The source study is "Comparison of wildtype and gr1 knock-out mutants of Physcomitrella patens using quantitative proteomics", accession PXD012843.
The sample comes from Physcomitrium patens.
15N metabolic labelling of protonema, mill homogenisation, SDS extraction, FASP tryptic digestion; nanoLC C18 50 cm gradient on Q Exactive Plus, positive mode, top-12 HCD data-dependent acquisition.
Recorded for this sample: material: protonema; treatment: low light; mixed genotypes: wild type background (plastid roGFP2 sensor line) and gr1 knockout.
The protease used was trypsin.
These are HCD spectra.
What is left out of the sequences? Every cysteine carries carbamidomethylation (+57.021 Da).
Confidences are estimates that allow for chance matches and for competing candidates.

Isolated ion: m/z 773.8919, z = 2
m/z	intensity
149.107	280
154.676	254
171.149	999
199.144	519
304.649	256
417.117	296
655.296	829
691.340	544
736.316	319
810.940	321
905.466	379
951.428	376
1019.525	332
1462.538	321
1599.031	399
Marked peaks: {"y6": 691.340, "y8": 905.466, "y9": 1019.525, "b2": 199.144, "a2": 171.149}
Candidate: VVEAENTLQETSAR - 0.90
Error: +3.7 ppm; Intensity explained: 43%; Backbone bonds with an ion: 4 of 13; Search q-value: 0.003; Protein match: At4g15545-like C-terminal domain-containing protein (LOC112282370, A9STE3); Residues: 79-92